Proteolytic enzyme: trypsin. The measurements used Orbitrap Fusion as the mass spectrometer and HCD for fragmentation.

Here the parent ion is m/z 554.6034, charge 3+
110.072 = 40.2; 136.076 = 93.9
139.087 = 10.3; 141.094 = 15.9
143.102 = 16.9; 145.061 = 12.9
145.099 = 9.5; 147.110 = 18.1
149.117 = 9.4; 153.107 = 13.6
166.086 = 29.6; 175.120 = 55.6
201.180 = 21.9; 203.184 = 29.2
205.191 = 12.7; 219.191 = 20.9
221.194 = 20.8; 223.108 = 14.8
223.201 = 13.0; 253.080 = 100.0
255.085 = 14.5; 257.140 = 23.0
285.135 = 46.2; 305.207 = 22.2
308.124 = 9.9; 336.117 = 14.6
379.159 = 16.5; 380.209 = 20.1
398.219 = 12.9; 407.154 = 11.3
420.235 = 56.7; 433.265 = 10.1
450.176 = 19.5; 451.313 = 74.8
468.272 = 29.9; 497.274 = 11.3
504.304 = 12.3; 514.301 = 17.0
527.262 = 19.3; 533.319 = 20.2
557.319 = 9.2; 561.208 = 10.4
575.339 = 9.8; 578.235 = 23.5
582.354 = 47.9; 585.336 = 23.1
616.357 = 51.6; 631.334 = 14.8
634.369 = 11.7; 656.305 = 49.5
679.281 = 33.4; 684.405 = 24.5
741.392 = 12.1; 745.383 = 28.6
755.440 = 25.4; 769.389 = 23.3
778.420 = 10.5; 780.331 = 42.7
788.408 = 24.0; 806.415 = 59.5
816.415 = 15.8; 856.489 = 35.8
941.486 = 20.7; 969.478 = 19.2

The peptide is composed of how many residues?
It contains 13 residues.

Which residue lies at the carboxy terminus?
The residue is arginine (R).

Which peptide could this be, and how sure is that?
HFLEELLTTQC(cam)DR [99%]

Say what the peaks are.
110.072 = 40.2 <immonium H>; 136.076 = 93.9 <?>
139.087 = 10.3 <?>; 141.094 = 15.9 <?>
143.102 = 16.9 <?>; 145.061 = 12.9 <?>
145.099 = 9.5 <?>; 147.110 = 18.1 <?>
149.117 = 9.4 <?>; 153.107 = 13.6 <?>
166.086 = 29.6 <?>; 175.120 = 55.6 <y1>
201.180 = 21.9 <?>; 203.184 = 29.2 <?>
205.191 = 12.7 <?>; 219.191 = 20.9 <?>
221.194 = 20.8 <?>; 223.108 = 14.8 <?>
223.201 = 13.0 <?>; 253.080 = 100.0 <?>
255.085 = 14.5 <?>; 257.140 = 23.0 <a2>
285.135 = 46.2 <b2>; 305.207 = 22.2 <?>
308.124 = 9.9 <?>; 336.117 = 14.6 <?>
379.159 = 16.5 <?>; 380.209 = 20.1 <b3-H2O>
398.219 = 12.9 <b3>; 407.154 = 11.3 <?>
420.235 = 56.7 <?>; 433.265 = 10.1 <?>
450.176 = 19.5 <y3>; 451.313 = 74.8 <?>
468.272 = 29.9 <?>; 497.274 = 11.3 <?>
504.304 = 12.3 <?>; 514.301 = 17.0 <?>
527.262 = 19.3 <b4>; 533.319 = 20.2 <?>
557.319 = 9.2 <?>; 561.208 = 10.4 <y4-NH3>
575.339 = 9.8 <?>; 578.235 = 23.5 <y4>
582.354 = 47.9 <?>; 585.336 = 23.1 <?>
616.357 = 51.6 <?>; 631.334 = 14.8 <?>
634.369 = 11.7 <?>; 656.305 = 49.5 <b5>
679.281 = 33.4 <y5>; 684.405 = 24.5 <?>
741.392 = 12.1 <a6>; 745.383 = 28.6 <?>
755.440 = 25.4 <?>; 769.389 = 23.3 <b6>
778.420 = 10.5 <?>; 780.331 = 42.7 <y6>
788.408 = 24.0 <?>; 806.415 = 59.5 <?>
816.415 = 15.8 <?>; 856.489 = 35.8 <?>
941.486 = 20.7 <?>; 969.478 = 19.2 <?>

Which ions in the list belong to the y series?
y1, y3, y4, y5 and y6.

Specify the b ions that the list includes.
b2, b3, b4, b5 and b6.

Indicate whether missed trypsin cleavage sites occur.
It has none.

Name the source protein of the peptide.
Myosin light chain phosphorylatable fast skeletal muscle protein (Mylpf, Q19AA7), residues 118 to 130; number of other genes with the same peptide: 2.